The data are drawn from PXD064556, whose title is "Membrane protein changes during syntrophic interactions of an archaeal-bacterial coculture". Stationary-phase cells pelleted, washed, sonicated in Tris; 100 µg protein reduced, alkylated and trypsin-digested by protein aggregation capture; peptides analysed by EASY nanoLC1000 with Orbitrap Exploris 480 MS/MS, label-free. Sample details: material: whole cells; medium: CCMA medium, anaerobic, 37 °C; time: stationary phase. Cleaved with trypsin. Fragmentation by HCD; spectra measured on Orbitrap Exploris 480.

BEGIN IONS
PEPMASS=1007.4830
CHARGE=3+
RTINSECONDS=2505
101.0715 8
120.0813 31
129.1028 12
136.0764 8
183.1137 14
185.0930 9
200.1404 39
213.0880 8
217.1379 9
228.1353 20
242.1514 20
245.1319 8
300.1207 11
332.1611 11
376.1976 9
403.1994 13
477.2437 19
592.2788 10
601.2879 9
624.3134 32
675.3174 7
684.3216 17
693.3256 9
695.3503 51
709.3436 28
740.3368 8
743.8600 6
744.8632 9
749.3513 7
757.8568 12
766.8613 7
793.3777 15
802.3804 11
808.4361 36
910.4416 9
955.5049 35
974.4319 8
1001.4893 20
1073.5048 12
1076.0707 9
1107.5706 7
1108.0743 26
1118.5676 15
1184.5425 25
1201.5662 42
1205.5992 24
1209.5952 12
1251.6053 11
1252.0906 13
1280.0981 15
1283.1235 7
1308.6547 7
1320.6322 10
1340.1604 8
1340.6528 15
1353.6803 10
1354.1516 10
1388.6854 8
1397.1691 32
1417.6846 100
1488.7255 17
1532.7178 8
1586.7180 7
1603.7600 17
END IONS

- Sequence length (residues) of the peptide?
  It has 27 residues.

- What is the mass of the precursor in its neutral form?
  The neutral mass is 3019.427 Da, from (m/z − 1.00728) × 3.

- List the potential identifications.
  QVSFGPGRDEQPSFAPDSYFLAFTSNR, probability 99%

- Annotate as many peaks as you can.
  1417.6846 y12
695.3503 y6
1201.5662 b11
200.1404 a2
808.4361 y7
955.5049 y8
1397.1691 y25++
624.3134 y5
120.0813 immonium F
709.3436 y12++
1184.5425 b11-NH3
1205.5992 y10
1001.4893 prec-H2O+++
228.1353 b2
477.2437 y4
684.3216 b13-H2O++
1488.7255 y13
1603.7600 b15
1118.5676 y9
1280.0981 y23++
793.3777 b15-H2O++
403.1994 int(PSFA)
1073.5048 b10
757.8568 b14-H2O++
1251.6053 y22++
802.3804 b15++
332.1611 int(PSF)
300.1207 int(PDS)
1320.6322 y11
592.2788 b11-H2O++
185.0930 int(PS)
744.8632 y13++
910.4416 y16++
693.3256 b13++
376.1976 y3
601.2879 b11++
213.0880 int(PD)
101.0715 a1
136.0764 immonium Y
1532.7178 b14
1586.7180 b15-NH3
766.8613 b14++

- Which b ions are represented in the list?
  b2, b10, b11, b13, b14 and b15.

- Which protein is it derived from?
  Tol-Pal system protein TolB (tolB, Q726K4, Nitratidesulfovibrio vulgaris), residues 380 to 406.

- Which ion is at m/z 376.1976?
  What appears at m/z 376.1976 is y3, namely the last 3 residues (SNR), charge 1+.

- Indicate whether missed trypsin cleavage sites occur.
  Total missed: 1 (after R8).